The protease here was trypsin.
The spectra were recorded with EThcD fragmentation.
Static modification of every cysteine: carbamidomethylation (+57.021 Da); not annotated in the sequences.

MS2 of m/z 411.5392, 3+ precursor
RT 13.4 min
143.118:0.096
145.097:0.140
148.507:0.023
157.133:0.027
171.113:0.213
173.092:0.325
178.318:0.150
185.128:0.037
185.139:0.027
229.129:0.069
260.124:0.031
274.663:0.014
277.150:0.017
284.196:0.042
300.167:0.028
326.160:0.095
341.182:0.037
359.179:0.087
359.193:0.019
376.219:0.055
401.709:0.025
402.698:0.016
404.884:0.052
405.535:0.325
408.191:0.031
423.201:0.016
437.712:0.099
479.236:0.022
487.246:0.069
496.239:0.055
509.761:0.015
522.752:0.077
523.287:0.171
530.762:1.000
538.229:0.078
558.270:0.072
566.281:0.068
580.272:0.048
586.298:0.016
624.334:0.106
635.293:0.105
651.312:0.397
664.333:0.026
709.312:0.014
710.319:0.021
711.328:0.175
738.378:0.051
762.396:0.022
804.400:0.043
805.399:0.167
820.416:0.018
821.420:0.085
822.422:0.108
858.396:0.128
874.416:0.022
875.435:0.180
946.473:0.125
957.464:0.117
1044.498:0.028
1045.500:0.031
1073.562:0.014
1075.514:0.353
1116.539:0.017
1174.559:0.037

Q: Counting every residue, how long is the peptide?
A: Number of residues: 11.

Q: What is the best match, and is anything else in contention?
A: TASVFTNHAER
Estimated confidence: confident, 99%
Could also be: none in contention

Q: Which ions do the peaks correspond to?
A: 874.416 y7, 437.712 y7++, 487.246 y8++, 530.762 y9++, 566.281 y10++, 359.179 z3, 496.239 z4, 711.328 z6, 957.464 z8, 479.236 z8++, 1044.498 z9, 522.752 z9++, 558.270 z10++, 173.092 b2, 260.124 b3, 359.193 b4, 277.150 c3, 376.219 c4, 523.287 c5, 624.334 c6, 738.378 c7, 875.435 c8, 946.473 c9, 1075.514 c10, 710.319 y6-NH3, 1045.500 z9+H, 1116.539 z10+H, 341.182 b4-H2O, 145.097 a2, 405.535 precursor-H2O+++

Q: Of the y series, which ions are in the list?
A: y7, y8, y9 and y10.

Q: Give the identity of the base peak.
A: The signal at m/z 530.762 corresponds to y9++, namely the last 9 residues (SVFTNHAER), charge 2+.

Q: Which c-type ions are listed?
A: c3, c4, c5, c6, c7, c8, c9 and c10.

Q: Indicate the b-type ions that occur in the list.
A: b2, b3 and b4.